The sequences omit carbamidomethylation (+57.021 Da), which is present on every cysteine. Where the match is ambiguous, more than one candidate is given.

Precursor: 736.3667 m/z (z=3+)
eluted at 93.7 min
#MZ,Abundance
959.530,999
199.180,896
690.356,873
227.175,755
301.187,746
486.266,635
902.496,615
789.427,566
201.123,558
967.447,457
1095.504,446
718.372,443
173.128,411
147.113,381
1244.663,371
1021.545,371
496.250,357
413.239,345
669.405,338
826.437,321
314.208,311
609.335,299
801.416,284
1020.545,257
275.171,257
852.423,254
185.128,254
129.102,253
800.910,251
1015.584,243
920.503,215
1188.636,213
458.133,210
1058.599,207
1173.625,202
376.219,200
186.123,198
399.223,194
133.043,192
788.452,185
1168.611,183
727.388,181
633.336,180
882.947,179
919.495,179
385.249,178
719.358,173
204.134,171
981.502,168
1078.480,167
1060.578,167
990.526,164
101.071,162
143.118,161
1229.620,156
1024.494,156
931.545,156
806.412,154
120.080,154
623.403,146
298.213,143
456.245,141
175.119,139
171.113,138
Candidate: SLLALNGDQSLQDNELSSFR
Probability: 99%
Next best: none
Precursor mass error: -3.8 ppm; Share of listed intensity explained: 21%; Observed mass: 2206.078 Da; Residues whose order the peaks leave open: S1-L2, L5-L11, N14-E15, S17-F19
Annotated peaks: 175.119 [y1], 496.250 [y4], 609.335 [y5], 852.423 [y7], 967.447 [y8], 1095.504 [y9], 201.123 [b2], 314.208 [b3], 385.249 [b4], 1078.480 [y9-NH3], 981.502 [b10-H2O], 173.128 [a2], 101.071 [immonium Q], 120.080 [immonium F]
Another precursor seems to contribute: LLADVGLVGFPNAGK (2+, m/z 735.92): 147.113 [y1], 204.134 [y2], 227.175 [b2], 275.171 [y3], 298.213 [b3], 413.239 [b4], 486.266 [y5], 633.336 [y6], 690.356 [y7], 789.427 [y8], 959.530 [y10], 1058.599 [y11], 1173.625 [y12], 1244.663 [y13]

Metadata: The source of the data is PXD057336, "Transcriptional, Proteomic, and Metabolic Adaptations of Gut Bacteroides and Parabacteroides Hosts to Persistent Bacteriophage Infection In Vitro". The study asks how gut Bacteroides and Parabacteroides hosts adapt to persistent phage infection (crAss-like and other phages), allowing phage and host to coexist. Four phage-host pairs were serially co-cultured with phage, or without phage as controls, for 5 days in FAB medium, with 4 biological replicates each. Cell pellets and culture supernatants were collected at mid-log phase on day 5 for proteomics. Digestion: trypsin. These are HCD spectra acquired on Orbitrap Exploris 480.